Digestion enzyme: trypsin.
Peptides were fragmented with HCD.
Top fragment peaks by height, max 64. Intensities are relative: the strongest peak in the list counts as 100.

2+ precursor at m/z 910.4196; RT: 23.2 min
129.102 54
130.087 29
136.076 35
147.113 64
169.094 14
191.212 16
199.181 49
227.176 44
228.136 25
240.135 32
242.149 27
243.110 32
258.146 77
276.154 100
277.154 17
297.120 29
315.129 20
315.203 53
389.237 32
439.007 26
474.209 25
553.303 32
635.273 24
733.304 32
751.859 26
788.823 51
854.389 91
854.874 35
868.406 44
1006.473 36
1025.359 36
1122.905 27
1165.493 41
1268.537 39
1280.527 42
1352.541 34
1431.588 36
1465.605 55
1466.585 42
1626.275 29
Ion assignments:
147.113  y1 +K
276.154  y2 +E
389.237  y3 +I
868.406  y7
1165.493  y9 +C(cam)H
1280.527  y10 +D
1465.605  y12 +NA
733.304  y12^2
227.176  b2 +IL
1268.537  b11
1431.588  b12 +Y
129.102  y1-H2O
130.087  y1-NH3
258.146  y2-H2O
788.823  y13-NH3^2
199.181  a2
242.149  internal-LQ
243.110  internal-QN
277.154  internal-YI
136.076  Y immonium
Interpretation: ILQNADC(cam)HSNDYIEK (0.99)
Mods: carbamidomethylation on C7
Theoretical neutral mass: 1818.8207 Da
Measured neutral mass: 1818.825 Da